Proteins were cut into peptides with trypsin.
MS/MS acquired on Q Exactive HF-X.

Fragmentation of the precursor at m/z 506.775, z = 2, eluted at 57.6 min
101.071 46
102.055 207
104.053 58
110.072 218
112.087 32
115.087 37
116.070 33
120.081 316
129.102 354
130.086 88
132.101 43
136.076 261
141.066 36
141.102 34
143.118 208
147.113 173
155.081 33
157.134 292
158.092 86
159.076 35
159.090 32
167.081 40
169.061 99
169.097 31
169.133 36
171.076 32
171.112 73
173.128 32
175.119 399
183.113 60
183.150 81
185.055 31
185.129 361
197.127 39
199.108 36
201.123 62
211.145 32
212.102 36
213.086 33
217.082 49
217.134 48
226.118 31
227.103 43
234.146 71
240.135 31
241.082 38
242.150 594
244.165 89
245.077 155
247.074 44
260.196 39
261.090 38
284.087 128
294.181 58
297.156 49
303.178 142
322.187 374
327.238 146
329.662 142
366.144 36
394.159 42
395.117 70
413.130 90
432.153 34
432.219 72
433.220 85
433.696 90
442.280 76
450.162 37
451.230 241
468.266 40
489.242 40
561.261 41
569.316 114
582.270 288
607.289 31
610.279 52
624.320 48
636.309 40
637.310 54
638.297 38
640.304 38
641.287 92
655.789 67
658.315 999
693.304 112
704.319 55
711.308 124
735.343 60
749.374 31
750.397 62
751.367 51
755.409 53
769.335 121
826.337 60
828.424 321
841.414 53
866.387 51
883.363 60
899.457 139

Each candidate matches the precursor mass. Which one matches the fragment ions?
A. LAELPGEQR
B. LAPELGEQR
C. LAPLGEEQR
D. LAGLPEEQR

D
Counting the matched b and y ions gives 7 for A, 7 for B, 7 for C and 10 for D.

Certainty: high
Annotated peaks:
- 101.071: Q immonium
- 102.055: E immonium
- 112.087: R-NH3 immonium
- 157.134: a2+
- 158.092: y1-NH3+
- 175.119: y1+
- 185.129: b2+
- 242.150: b3+
- 303.178: y2+
- 329.662: y5++
- 432.219: y3+
- 561.261: y4+
- 640.304: y5-H2O+
- 641.287: y5-NH3+
- 658.315: y5+
- 828.424: y7+
- 899.457: y8+